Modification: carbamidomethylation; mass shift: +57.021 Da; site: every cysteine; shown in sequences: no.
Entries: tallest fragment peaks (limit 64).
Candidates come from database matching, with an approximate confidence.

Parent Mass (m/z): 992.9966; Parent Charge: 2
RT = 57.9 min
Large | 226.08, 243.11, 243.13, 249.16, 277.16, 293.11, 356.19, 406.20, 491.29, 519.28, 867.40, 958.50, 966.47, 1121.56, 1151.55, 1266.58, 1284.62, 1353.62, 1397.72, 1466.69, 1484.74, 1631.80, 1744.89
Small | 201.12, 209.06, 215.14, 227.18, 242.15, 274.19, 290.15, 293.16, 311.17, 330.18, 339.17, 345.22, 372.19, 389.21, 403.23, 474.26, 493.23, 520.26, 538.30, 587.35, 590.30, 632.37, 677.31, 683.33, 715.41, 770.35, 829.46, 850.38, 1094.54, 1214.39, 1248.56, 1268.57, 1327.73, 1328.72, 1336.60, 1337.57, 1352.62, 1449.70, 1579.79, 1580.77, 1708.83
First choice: IYELLSN(deam)GQVPSYMVDR
Match confidence: 99%
Elemental formula: C88H137N21O29S; Calculated mass: 1983.9612 Da; Error: +8.8 ppm; Matched intensity: 63%; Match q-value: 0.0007; Observed mass: 1983.979 Da
Fragment ions: 867.40: y7; 406.20: b3; 1353.62: y12; 1151.55: y10; 249.16: a2; 277.16: b2; 1266.58: y11; 1466.69: y13; 519.28: b4; 966.47: y8; 293.11: int(YE); 491.29: a4; 243.13: int(EL); 1579.79: y14; 850.38: y7-NH3; 1336.60: y12-NH3; 389.21: y3; 1094.54: y9; 227.18: int(LL); 632.37: b5; 1248.56: y11-H2O; 201.12: int(LS); 520.26: y4; 1708.83: y15; 290.15: y2; 215.14: int(EL-CO); 770.35: y6; 683.33: y5; 677.31: y12(2+); 372.19: y3-NH3

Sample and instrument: The sample was taken from Galleria mellonella. The study asks whether wax worm (Galleria mellonella larva) saliva and its enzymes oxidize and depolymerize polyethylene. Saliva proteins were profiled by shotgun proteomics, and fractions from size exclusion and ion exchange chromatography were analysed to narrow down candidate oxidases. Sample details: material: saliva; time: larva; medium: beeswax. The protease used was trypsin. The instrument used was Q Exactive HF.